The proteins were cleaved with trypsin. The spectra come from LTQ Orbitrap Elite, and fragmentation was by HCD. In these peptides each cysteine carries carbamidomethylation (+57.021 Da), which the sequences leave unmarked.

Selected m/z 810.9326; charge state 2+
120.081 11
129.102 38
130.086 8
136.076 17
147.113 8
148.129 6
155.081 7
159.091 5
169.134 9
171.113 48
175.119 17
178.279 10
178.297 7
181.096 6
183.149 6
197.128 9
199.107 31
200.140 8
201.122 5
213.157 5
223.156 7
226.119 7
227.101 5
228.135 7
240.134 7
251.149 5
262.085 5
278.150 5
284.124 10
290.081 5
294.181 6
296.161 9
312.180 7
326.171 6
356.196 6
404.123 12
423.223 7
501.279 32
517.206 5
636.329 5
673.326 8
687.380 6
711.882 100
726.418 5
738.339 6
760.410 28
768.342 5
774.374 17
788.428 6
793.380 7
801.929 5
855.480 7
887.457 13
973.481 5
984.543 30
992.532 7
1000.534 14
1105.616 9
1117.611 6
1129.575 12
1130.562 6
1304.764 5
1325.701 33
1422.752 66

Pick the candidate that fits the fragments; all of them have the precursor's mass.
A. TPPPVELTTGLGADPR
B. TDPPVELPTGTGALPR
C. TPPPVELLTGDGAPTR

Option C, TPPPVELLTGDGAPTR. A count of matched b and y ions gives 10 for A, 2 for B and 13 for C.

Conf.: confident
Ion assignments:
* 169.134 = internal PV-CO
* 171.113 = a2
* 175.119 = y1
* 181.096 = b2-H2O
* 197.128 = internal PV
* 199.107 = b2
* 226.119 = internal GAP
* 278.150 = b3-H2O
* 294.181 = internal PPV
* 296.161 = b3
* 326.171 = internal PVE
* 356.196 = y3-NH3
* 423.223 = internal PPVE
* 501.279 = y5
* 673.326 = y7
* 711.882 = y14++
* 760.410 = y15++
* 774.374 = y8
* 801.929 = prec-H2O++
* 887.457 = y9
* 1000.534 = y10
* 1129.575 = y11
* 1325.701 = y13
* 1422.752 = y14